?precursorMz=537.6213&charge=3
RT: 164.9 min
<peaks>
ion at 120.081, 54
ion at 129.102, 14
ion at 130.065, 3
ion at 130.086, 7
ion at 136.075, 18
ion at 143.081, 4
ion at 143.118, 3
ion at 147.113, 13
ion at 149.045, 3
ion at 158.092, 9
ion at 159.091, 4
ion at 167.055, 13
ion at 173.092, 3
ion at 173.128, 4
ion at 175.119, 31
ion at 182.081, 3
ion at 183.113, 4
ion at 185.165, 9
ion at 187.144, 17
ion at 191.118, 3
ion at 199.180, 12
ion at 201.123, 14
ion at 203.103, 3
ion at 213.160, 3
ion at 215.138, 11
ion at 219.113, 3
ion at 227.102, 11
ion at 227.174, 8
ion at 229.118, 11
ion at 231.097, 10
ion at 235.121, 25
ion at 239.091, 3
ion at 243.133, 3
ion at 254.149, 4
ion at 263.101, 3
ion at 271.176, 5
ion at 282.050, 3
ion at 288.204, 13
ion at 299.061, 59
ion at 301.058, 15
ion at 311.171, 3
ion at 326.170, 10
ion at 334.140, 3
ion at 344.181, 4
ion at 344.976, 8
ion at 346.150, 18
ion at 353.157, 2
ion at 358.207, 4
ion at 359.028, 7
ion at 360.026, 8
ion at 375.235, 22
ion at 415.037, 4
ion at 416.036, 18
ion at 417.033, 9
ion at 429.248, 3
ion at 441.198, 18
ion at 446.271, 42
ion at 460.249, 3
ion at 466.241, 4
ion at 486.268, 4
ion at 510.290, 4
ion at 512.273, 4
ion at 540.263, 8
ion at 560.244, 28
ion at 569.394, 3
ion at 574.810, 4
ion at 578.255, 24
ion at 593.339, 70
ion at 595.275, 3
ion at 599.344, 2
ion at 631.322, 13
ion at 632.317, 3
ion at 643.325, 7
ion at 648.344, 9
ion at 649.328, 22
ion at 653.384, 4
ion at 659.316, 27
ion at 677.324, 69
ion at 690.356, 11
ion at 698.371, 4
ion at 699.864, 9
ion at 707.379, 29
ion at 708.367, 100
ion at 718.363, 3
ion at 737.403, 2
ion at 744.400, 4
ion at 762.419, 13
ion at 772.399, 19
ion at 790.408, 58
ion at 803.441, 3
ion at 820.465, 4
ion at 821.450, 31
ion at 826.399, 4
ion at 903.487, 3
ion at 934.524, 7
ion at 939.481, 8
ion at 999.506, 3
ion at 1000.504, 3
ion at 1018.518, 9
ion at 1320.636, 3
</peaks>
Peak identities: 175.119 is y1, 288.204 is y2, 375.235 is y3, 446.271 is y4, 593.339 is y5, 708.367 is y6, 821.450 is y7, 934.524 is y8, 737.403 is y13++, 235.121 is b2, 578.255 is b5, 677.324 is b6, 790.408 is b7, 903.487 is b8, 1018.518 is b9, 158.092 is y1-NH3, 271.176 is y2-NH3, 358.207 is y3-NH3, 429.248 is y4-NH3, 690.356 is y6-H2O, 803.441 is y7-H2O, 346.150 is b3-H2O, 560.244 is b5-H2O, 659.316 is b6-H2O, 772.399 is b7-H2O, 1000.504 is b9-H2O, 649.328 is a6, 173.128 is int(SL-CO), 183.113 is int(SL-H2O), 185.165 is int(VL-CO), 191.118 is int(FA-CO), 199.180 is int(LI-CO), 201.123 is int(SL), 213.160 is int(VL), 219.113 is int(FA), 227.102 is int(PE), 227.174 is int(LI), 229.118 is int(EV), 263.101 is int(N[Deamidated]F), 326.170 is int(PEV), 334.140 is int(N[Deamidated]FA), 441.198 is int(PEVD), 540.263 is int(PEVDV), 120.081 is imm F
Rank 1: HPEVDVLIN[Deamidated]FASLR, 99%
Mods: deamidation on N9; Elemental formula: C73H115N19O22; Precursor mass error: -2.7 ppm; Species: Homo sapiens; Neutral mass: 1609.842 Da; Residues the ladder does not order: E3-D5

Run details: Species: Homo sapiens. The peptides result from digestion with trypsin. Spectra were acquired by HCD fragmentation.